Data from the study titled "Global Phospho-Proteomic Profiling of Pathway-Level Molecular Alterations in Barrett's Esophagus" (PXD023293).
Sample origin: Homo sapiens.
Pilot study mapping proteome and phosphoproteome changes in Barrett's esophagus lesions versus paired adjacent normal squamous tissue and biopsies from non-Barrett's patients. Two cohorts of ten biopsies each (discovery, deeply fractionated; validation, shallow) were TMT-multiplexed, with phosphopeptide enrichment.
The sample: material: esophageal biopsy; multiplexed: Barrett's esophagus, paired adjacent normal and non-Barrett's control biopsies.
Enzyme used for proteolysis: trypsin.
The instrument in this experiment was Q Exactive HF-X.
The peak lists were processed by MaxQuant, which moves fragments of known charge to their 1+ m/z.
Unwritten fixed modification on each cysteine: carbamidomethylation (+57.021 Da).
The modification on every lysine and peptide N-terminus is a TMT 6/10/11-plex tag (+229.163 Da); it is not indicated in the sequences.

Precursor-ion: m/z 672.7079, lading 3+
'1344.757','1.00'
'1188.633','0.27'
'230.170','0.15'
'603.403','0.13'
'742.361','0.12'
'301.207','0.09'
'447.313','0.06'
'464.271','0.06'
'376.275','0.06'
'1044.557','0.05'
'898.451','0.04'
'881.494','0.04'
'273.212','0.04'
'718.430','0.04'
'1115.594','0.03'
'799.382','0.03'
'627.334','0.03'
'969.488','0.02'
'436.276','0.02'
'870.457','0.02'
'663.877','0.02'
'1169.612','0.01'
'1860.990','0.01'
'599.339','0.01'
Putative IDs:
#1 SWHDIDKDNAK	60%
Neutral mass: 2015.102 Da
Marked peaks: 376.275 [y1], 447.313 [y2], 230.170 [tag ion]